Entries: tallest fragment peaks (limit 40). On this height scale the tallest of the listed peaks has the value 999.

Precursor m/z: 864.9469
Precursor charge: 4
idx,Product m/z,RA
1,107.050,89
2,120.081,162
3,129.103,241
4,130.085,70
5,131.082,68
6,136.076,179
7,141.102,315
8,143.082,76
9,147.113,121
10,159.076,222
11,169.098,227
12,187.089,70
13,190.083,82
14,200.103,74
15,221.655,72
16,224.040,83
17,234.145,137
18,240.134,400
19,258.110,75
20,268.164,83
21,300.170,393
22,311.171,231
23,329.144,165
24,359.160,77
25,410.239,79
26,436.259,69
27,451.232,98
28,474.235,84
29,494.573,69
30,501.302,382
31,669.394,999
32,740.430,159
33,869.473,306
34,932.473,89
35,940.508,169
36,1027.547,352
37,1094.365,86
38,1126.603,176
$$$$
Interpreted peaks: 129.103 [y1-18]; 130.085 [y1-17]; 131.082 [int SA-28]; 136.076 [Y immonium]; 141.102 [int PA-28]; 143.082 [int AA]; 147.113 [y1]; 159.076 [int SA]; 169.098 [int PA]; 200.103 [int AQ]; 234.145 [y2]; 240.134 [int PAA]; 258.110 [int QE]; 268.164 [int PAV]; 300.170 [b2]; 311.171 [int PAAA]; 329.144 [int AQE]; 410.239 [int PAAAV]; 436.259 [int PAPAV]; 501.302 [y5]; 669.394 [y7]; 740.430 [y8]; 869.473 [y9]; 940.508 [y10]; 1027.547 [y11]; 1126.603 [y12]
Hits:
* IWLSGYLSAQSVSAQEAAGTPAAAVSAEAPAPAVSK: 0.90
Modified residues: none; Molecular formula: C153H242N40O51; Mass error: +0.4 ppm; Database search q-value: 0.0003; From protein: Sulfite reductase [NADPH] flavoprotein alpha-component (cysJ, O32214); Location: 31-66; Neutral mass: 3455.758 Da; Residues whose order the peaks leave open: I1-W2, L3-A24, P30-A31, P32-V34

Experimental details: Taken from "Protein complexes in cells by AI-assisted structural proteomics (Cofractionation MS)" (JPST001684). The sample comes from Bacillus subtilis subsp. subtilis str. 168. Sample details: strain: 168. Proteolysis: trypsin. What were the spectra measured on? Q Exactive.